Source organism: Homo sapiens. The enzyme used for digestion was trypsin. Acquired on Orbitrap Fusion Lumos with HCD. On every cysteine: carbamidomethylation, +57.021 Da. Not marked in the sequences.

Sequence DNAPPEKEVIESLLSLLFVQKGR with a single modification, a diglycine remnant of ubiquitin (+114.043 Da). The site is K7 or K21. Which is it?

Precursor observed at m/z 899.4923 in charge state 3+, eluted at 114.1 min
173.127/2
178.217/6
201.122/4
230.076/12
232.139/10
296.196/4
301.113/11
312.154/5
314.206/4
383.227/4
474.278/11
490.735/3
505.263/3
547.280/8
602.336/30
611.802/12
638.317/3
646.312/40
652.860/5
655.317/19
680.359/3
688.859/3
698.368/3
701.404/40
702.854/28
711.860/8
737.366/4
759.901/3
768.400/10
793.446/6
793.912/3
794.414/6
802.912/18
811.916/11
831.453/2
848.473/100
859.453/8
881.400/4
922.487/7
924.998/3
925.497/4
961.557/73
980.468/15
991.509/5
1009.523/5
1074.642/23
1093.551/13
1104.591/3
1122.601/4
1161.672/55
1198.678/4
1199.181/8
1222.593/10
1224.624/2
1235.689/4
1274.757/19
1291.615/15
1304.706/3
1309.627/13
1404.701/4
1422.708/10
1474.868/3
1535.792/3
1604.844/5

y6 at 848.473, y7 at 961.557 and y9 at 1161.672 can be matched with the modification on K21, but not with it on K7. The location is K21: DNAPPEKEVIESLLSLLFVQK[GG]GR.

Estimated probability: 0.99
Ions assigned:
232.139	y2
474.278	y3
602.336	y4
701.404	y5
848.473	y6
961.557	y7
1074.642	y8
1161.672	y9
1274.757	y10
1474.868	y12
1198.678	y20 2+
230.076	b2
301.113	b3
881.400	b8
980.468	b9
490.735	b9 2+
1093.551	b10
547.280	b10 2+
1222.593	b11
611.802	b11 2+
1309.627	b12
655.317	b12 2+
1422.708	b13
711.860	b13 2+
1535.792	b14
768.400	b14 2+
811.916	b15 2+
924.998	b17 2+
831.453	y6-NH3
1291.615	b12-H2O
646.312	b12-H2O 2+
1404.701	b13-H2O
702.854	b13-H2O 2+
802.912	b15-H2O 2+
859.453	b16-H2O 2+
173.127	int(SL-CO)
201.122	int(SL)
296.196	int(SLL-H2O)
314.206	int(SLL)
680.359	int(PPEKEV)
925.497	b17 2+ iso1
1199.181	y20 2+ iso1